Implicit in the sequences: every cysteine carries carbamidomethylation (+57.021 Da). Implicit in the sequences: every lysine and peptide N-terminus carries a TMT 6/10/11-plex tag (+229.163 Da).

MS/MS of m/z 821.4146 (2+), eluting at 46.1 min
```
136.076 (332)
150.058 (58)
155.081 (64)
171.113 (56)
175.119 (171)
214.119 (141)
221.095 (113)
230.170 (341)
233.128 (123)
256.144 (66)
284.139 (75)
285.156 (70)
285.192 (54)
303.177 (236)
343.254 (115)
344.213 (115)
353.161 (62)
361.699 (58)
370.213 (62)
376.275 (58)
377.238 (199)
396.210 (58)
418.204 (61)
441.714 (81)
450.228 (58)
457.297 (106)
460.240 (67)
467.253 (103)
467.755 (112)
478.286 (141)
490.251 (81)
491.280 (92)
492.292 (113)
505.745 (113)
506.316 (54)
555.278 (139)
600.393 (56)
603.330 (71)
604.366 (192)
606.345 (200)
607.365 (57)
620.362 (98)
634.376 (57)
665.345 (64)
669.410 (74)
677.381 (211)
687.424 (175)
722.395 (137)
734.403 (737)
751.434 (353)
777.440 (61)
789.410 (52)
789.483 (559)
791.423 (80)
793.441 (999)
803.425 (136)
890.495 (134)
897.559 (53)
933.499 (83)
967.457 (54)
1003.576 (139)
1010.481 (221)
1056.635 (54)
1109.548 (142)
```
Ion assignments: y1 150.058, y2 221.095, b1 343.254, b3 607.365, b4 722.395, b6 1010.481, b7 1109.548, imm(Y) 136.076, tag ion 230.170
Top hit: LTYDCQVVGGVAM [90%]
Modified residues: only the fixed ones
Formula: C68[13C]4H117N16[15N]O22S2
Monoisotopic mass: 1640.8105 Da
Precursor error: +2.5 ppm
Intensity explained: 16%
Cleavages seen: 7 of 12
Cleavage: one end was not made by the enzyme
Order taken from the database: T2-Y3, C5-Q6, V8-V11

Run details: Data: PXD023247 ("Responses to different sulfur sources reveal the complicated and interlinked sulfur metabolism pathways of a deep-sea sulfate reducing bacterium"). The sample comes from Oceanidesulfovibrio marinus. Experimental condition: run type: fraction series; strain: CS1; material: cells. Proteins were proteolysed with trypsin. The instrument in this experiment was Q Exactive Plus; ions were fragmented by HCD.